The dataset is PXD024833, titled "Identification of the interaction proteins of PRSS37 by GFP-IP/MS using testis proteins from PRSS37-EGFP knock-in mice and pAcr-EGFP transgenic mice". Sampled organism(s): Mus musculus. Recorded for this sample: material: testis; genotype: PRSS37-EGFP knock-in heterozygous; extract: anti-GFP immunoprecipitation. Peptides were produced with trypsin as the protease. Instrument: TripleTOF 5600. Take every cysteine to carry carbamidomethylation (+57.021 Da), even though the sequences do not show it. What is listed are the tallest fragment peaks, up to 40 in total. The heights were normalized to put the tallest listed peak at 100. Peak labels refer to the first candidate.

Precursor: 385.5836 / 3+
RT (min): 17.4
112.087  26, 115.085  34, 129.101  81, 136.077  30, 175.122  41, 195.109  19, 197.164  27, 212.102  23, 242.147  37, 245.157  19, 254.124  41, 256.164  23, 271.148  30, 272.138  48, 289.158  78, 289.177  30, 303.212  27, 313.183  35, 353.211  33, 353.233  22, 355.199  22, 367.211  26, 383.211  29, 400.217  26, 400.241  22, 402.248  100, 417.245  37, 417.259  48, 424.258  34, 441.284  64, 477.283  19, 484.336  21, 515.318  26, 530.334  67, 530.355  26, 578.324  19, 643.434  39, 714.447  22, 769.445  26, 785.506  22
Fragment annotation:
112.087	immonium R-NH3
129.101	y1-H2O
303.212	y2
353.211	b3-NH3
417.259	y3
424.258	b4-NH3
441.284	b4
530.334	y4
643.434	y5
785.506	y7
Peptide call: KLQAALINRK
Match probability: 0.99
Alternatives: none close
Monoisotopic mass: 1153.7295 Da
Mass error: -0.5 ppm
Intensity explained: 32%
Cleavages seen: 6 of 9
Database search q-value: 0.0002
Source protein: Golgb1 protein (Golgb1, B2RWW2)
Position in protein: 988-997
Measured neutral mass: 1153.729 Da
Order not shown by the fragments: K1-Q3, R9-K10